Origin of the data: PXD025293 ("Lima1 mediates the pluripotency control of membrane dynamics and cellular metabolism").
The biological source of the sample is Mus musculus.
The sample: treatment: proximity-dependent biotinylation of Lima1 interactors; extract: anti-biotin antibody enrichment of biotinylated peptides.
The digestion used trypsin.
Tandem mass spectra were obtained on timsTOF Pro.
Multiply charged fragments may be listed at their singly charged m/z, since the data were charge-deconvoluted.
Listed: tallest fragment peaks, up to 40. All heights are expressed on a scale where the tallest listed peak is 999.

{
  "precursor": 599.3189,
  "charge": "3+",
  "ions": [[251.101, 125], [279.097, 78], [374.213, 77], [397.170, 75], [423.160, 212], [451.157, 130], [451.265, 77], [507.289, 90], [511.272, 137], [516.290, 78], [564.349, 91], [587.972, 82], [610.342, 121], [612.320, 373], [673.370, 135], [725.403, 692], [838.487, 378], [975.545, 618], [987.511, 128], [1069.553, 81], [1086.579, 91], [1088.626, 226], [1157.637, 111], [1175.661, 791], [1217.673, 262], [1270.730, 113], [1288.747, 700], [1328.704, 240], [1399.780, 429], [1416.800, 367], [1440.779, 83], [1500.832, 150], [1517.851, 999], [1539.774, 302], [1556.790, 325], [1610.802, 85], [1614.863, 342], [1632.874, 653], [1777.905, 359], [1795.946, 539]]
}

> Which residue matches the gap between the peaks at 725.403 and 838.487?
Subtraction gives 113.084, which matches the residue mass of leucine or isoleucine (L/I) (113.084).

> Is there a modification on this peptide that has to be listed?
No, nothing to report.

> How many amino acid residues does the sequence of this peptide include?
Its length is 16 residues.

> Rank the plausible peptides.
YDTQLSLHLLTHAGAR (99%)

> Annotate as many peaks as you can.
a2 at 251.10, b2 at 279.10, y4 at 374.21, int(LSLH) at 451.27, y5 at 511.27, y6 at 612.32, y7 at 725.40, y8 at 838.49, y9 at 975.55, y10 at 1088.63, y11 at 1175.66, y12-H2O at 1270.73, y12 at 1288.75, y13-NH3 at 1399.78, y13 at 1416.80, y14-NH3 at 1500.83, y14 at 1517.85, y15-H2O at 1614.86, y15 at 1632.87, precursor at 1795.95

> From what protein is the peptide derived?
Zinc finger protein 568 (Znf568, E9PYI1), residues 458 to 473.